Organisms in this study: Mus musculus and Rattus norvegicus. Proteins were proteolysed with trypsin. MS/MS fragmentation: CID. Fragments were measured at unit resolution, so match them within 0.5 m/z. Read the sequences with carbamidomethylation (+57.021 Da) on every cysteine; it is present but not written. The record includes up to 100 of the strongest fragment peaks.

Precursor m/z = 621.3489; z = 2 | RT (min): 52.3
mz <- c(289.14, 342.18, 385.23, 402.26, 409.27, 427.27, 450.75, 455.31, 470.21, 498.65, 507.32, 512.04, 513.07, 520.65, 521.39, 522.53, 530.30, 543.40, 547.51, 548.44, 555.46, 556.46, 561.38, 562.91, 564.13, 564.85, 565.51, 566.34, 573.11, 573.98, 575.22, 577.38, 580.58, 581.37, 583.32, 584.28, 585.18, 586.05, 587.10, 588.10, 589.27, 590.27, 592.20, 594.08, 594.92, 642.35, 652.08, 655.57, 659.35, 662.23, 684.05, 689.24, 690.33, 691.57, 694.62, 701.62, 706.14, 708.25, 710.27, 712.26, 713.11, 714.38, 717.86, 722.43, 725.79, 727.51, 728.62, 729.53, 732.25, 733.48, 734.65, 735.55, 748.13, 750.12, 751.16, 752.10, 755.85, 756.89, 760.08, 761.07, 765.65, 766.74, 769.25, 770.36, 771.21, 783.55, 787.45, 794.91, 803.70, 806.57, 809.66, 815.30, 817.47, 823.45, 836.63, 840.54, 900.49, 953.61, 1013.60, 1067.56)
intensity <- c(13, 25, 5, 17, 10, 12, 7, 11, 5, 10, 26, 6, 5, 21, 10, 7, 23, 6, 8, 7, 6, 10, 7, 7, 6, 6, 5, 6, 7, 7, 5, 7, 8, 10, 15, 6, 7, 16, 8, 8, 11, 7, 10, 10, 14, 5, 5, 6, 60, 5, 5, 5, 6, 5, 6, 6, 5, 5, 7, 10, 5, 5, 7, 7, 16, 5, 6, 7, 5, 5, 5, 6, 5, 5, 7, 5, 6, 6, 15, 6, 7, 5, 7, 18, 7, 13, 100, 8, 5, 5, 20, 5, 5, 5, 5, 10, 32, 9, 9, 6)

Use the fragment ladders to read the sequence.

With m/z 621.3489 and charge 2+, the precursor has a neutral mass of 1240.683 Da.

y ions read from the C-terminal end; the starting point is water plus a proton (19.018):
y2 289.14: +270.12 = a gap, perhaps N + R
y3 402.26: +113.12 = L/I
y4 530.30: +128.04 = K/Q
y5 659.35: +129.05 = E
y6 787.45: +128.10 = K/Q
y7 900.49: +113.04 = L/I
y8 1013.60: +113.11 = L/I
From the last y ion up to MH+: 228.09 = a gap, perhaps D + L/I, or E + V, or M + P, or N + N

b series, N-terminal end first, starting from the mass of a proton (1.007):
b 342.18: +341.17 = a gap, not read here
b 455.31: +113.13 = L/I
b 583.32: +128.01 = K/Q
b 712.26: +128.94 = E
b 840.54: +128.28 = K/Q
b 953.61: +113.07 = L/I
b 1067.56: +113.95 = N
Delta (MH+ - H2O - last b): 156.12 = R

That gives <228.09>LL(K/Q)E(K/Q)LNR; these steps do not settle the rest. Leu and Ile weigh the same, so both are written L.

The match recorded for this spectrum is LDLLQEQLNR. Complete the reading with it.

- LD: calculated 228.111, observed 228.09
Peptide mass: 1240.678 Da (calculated).

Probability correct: 0.99
Peak labels: 289.14 [y2], 342.18 [b3], 402.26 [y3], 427.27 [a4], 455.31 [b4], 507.32 [y8^2], 530.30 [y4], 566.34 [b5-17], 583.32 [b5], 584.28 [b5 M+1], 642.35 [y5-17], 659.35 [y5], 712.26 [b6], 713.11 [b6 M+1], 770.36 [y6-17], 771.21 [y6-17 M+1], 787.45 [y6], 823.45 [b7-17], 840.54 [b7], 900.49 [y7], 953.61 [b8], 1013.60 [y8], 1067.56 [b9]